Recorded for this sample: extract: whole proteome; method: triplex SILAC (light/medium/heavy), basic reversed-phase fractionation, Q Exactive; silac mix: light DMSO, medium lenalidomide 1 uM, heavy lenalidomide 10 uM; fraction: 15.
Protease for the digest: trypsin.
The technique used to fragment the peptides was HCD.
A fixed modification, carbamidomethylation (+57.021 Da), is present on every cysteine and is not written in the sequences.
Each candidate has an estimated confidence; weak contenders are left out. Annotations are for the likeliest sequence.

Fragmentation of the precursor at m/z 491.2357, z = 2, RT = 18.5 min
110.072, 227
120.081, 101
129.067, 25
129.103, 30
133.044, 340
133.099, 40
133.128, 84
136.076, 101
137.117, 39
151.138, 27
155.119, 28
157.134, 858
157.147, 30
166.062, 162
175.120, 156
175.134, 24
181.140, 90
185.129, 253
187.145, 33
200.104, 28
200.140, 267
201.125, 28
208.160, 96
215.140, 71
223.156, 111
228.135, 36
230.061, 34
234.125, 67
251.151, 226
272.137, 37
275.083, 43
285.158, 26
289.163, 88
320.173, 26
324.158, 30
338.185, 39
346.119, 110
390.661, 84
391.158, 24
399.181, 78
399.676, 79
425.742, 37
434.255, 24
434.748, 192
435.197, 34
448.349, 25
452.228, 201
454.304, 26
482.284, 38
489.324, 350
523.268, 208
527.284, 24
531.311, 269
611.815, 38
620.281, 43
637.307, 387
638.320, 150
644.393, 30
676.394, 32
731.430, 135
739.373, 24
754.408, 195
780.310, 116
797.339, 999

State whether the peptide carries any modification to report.
No, nothing to report.

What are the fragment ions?
C(cam) immonium at 133.044, Y immonium at 136.076, a2 at 157.134, y1 at 175.120, b2 at 185.129, y2-NH3 at 272.137, CN internal at 275.083, y2 at 289.163, CNA internal at 346.119, y6-NH3++ at 390.661, y3-NH3 at 435.197, y3 at 452.228, y4 at 523.268, y5-NH3 at 620.281, y5 at 637.307, y6-NH3 at 780.310, y6 at 797.339

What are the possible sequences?
AICNAYNR (confident)

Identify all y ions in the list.
y1, y2, y3, y4, y5 and y6.